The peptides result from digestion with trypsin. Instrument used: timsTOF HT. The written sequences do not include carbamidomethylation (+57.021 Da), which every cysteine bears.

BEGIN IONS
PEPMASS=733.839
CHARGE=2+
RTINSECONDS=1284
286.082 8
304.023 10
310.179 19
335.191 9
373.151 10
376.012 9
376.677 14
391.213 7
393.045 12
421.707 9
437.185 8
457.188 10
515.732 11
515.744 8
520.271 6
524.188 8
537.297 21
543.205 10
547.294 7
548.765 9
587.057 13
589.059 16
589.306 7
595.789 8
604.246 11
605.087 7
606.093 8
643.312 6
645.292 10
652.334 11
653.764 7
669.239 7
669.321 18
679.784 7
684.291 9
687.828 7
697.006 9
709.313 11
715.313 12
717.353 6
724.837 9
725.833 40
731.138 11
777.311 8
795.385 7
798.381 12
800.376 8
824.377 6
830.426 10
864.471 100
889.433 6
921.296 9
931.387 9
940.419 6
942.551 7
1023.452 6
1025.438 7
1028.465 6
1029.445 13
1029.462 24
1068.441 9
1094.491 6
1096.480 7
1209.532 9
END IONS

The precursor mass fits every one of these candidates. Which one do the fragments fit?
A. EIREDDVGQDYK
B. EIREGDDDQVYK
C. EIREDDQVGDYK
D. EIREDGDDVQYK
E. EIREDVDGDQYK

EIREDGDDVQYK, option D. The number of matched b and y ions is 5 for A, 5 for B, 5 for C, 8 for D and 6 for E.

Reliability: very strong, 99%
Explained peaks: 310.179 y2, 537.297 y4, 652.334 y5, 824.377 y7, 1068.441 y9, 669.321 y11 2+, 643.312 b5, 1029.445 b9, 520.271 y4-NH3, 457.188 b8-NH3 2+, 724.837 p-H2O 2+